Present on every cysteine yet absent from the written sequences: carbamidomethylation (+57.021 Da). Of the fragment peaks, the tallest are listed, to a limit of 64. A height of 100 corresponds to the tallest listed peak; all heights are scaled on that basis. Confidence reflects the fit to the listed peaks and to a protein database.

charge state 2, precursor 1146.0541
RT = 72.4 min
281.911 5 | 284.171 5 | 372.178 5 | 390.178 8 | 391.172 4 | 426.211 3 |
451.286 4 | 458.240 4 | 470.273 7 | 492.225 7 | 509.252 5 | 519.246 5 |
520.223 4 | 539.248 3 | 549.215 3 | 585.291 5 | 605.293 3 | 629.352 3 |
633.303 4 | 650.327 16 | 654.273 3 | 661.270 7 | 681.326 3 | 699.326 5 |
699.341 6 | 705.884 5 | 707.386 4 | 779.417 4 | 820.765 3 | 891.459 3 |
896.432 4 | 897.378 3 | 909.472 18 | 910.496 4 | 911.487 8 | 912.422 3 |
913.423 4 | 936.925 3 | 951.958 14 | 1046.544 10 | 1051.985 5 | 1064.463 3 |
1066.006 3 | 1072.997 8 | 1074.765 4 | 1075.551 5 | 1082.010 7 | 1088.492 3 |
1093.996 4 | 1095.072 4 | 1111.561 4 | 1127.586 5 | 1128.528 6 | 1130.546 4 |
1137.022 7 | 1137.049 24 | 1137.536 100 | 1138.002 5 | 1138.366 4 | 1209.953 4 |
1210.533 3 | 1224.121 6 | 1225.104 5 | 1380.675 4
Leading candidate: QNFFLFDMTTHPLNDSVHK
Conf.: high
Modified residues: none; Calculated monoisotopic mass: 2290.0841 Da; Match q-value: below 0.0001; Precursor neutral mass: 2290.094 Da; Order not shown by the fragments: N2-F3, F4-L5, F6-D7, M8-T10, P12-L13, S16-V17
Matched peaks:
1137.536 precursor-NH3++
1137.049 precursor-H2O++
909.472 y8+
650.327 b5+
1046.544 y9+
1072.997 b18++
390.178 b3+
470.273 y4+
1082.010 y18++
699.341 y6+
585.291 y5+
284.171 y2+
1130.546 y10-NH3+
633.303 b5-NH3+
520.223 b4-NH3+
681.326 y6-H2O+
1064.463 b18-NH3++
912.422 b7+
891.459 y8-H2O+

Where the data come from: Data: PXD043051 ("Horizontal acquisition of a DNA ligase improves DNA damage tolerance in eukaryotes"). The sample is from Adineta vaga. Experimental condition: material: whole animal soluble protein extract. Proteolysis was carried out with trypsin. These spectra were measured on timsTOF Pro.